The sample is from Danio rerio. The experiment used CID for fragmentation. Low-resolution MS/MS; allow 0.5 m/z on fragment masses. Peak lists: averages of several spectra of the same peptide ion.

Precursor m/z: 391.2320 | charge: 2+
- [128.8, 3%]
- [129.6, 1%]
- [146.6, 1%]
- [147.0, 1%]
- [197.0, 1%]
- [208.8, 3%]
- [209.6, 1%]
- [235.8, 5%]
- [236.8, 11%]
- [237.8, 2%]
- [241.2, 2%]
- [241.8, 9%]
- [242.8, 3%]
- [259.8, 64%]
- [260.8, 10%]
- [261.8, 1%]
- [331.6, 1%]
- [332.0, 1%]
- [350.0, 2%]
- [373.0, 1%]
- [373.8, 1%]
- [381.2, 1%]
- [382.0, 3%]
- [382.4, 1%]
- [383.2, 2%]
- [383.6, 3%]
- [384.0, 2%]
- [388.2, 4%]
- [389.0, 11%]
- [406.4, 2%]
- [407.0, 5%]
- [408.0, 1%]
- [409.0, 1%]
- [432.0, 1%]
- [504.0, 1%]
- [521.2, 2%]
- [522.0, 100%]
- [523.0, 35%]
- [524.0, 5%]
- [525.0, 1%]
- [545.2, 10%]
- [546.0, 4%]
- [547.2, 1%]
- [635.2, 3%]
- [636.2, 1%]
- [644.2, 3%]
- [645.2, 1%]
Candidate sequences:
- HVIGDLK, probability 0.98
PTMs: none
Elemental formula: C35H60N10O10
Intensity explained: 80%
Cleavages seen: 6 of 6
Ions assigned:
522.0	b5
259.8	y2
523.0	b5+i
236.8	b2
389.0	b4-18
545.2	y5
241.8	y2-18
407.0	b4
382.0	parent-18^2
128.8	y1-18
635.2	b6
644.2	y6
208.8	a2
350.0	b3
645.2	y6+i
408.0	b4+i
636.2	b6+i